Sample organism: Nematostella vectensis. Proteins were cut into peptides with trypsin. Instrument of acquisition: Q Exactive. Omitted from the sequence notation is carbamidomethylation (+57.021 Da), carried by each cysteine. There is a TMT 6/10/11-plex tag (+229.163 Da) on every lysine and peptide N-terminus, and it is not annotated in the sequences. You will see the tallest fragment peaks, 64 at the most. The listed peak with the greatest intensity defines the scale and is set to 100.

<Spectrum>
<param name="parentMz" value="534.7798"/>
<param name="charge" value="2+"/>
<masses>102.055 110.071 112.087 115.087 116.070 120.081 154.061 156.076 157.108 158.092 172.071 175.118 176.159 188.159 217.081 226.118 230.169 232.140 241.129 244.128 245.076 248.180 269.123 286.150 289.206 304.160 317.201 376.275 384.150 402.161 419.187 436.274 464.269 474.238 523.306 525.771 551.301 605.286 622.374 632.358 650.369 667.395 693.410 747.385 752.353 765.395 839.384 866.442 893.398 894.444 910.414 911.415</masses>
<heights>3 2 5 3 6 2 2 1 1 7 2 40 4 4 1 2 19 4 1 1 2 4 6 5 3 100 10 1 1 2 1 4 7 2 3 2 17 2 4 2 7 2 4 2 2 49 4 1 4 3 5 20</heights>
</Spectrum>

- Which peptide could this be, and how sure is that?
  * SFSVDER - 0.99

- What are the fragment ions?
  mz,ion
304.160,y2
765.395,b5
175.118,y1
230.169,intact tag
551.301,b3
317.201,b1
650.369,b4
464.269,b2
158.092,y1-NH3
112.087,imm R-NH3
286.150,y2-H2O
622.374,a4
436.274,a2
102.055,imm E
289.206,a1
894.444,b6
523.306,a3
752.353,y6
747.385,b5-H2O
245.076,DE internal
120.081,imm F
605.286,y5
632.358,b4-H2O
402.161,y3-NH3
525.771,p-H2O++
866.442,a6
217.081,DE-CO internal
419.187,y3
157.108,y1-H2O